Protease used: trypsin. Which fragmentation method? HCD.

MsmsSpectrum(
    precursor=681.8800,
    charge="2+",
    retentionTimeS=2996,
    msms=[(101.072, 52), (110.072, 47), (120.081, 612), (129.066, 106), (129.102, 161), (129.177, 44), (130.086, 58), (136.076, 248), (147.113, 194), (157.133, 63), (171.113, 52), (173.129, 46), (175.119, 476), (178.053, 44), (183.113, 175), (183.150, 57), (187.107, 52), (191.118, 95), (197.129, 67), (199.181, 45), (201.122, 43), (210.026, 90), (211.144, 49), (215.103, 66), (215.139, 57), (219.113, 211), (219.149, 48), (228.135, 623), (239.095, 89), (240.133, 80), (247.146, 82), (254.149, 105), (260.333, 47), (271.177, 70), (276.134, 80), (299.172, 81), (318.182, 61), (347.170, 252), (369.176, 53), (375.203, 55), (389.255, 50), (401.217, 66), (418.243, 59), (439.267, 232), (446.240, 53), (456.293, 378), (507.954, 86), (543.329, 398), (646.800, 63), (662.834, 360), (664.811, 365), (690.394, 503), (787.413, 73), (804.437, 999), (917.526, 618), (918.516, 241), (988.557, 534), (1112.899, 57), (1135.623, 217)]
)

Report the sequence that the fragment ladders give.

Precursor m/z 681.8800 at 2+ works out to 1361.745 Da neutral mass.

y ions in order from the C-terminus, measured from water plus a proton (19.018):
y1 175.119: +156.101 = R
y ion 456.293: +281.174 = a gap, left open
y ion 543.329: +87.036 = S
y ion 690.394: +147.065 = F
y ion 804.437: +114.043 = N
y ion 917.526: +113.089 = L/I
y ion 988.557: +71.031 = A
y ion 1135.623: +147.066 = F
From: last y ion; to: whole peptide (MH+); difference: 227.13 = a mass that would fit A + R, or L/I + N, or Q + V

From the N-terminus, the b series, with one proton (1.007) as its origin:
b ion 129.066: +128.059 = a mass that would fit Q, or A + G
b ion 228.135: +99.069 = V
b ion 375.203: +147.068 = F
b ion 446.240: +71.037 = A

Reading, N- to C-terminus: [128.059]VFALNFS[281.174]R (unresolved stretches are given as masses). L = Leu or Ile.

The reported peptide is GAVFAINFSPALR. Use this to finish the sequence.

GA weighs 128.059, for the gap of 128.059.
PAL weighs 281.174, for the gap of 281.174.
Peptide mass: 1361.746 Da (calculated).

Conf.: very strong
Assigned peaks: a2 = 101.072; F immonium = 120.081; b2 = 129.066; internal AV = 171.113; y1 = 175.119; internal FA-CO = 191.118; internal FA = 219.113; internal VF-CO = 219.149; b3 = 228.135; internal VF = 247.146; y2-NH3 = 271.177; internal AIN = 299.172; internal AVF = 318.182; b4 = 375.203; a5 = 418.243; y4-NH3 = 439.267; b5 = 446.240; y4 = 456.293; y5 = 543.329; y6 = 690.394; y7-NH3 = 787.413; y7 = 804.437; y8 = 917.526; y9 = 988.557; y10 = 1135.623